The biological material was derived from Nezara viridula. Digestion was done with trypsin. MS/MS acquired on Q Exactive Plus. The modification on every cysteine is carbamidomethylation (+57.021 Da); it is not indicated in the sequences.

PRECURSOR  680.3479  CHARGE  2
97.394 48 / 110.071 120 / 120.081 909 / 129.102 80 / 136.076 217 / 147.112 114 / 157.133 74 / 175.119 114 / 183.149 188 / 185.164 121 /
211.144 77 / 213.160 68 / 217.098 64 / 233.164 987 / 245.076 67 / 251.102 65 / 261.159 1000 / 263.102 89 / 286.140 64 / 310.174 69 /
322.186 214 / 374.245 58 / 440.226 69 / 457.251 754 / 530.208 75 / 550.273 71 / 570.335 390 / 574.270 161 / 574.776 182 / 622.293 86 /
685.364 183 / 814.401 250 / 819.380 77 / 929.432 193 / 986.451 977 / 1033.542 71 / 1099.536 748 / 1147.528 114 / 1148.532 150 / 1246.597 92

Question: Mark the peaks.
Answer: b2 = 261.16, a2 = 233.16, y9 = 986.45, imm. F = 120.08, y4 = 457.25, y10 = 1099.54, y5 = 570.34, y7 = 814.40, y8 = 929.43, internal-LP-CO = 183.15, y6 = 685.36, y1 = 175.12, y11 = 1246.60, internal-LP = 211.14, y10 2+ = 550.27, y4-NH3 = 440.23, internal-DE = 245.08, internal-LGD = 286.14, b3 = 374.25

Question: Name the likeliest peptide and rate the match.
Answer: IFLGDEDLPANR (almost certain, 99%)

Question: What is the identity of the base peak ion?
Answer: It is b2 at m/z 261.159: the first 2 residues (IF), charge 1+.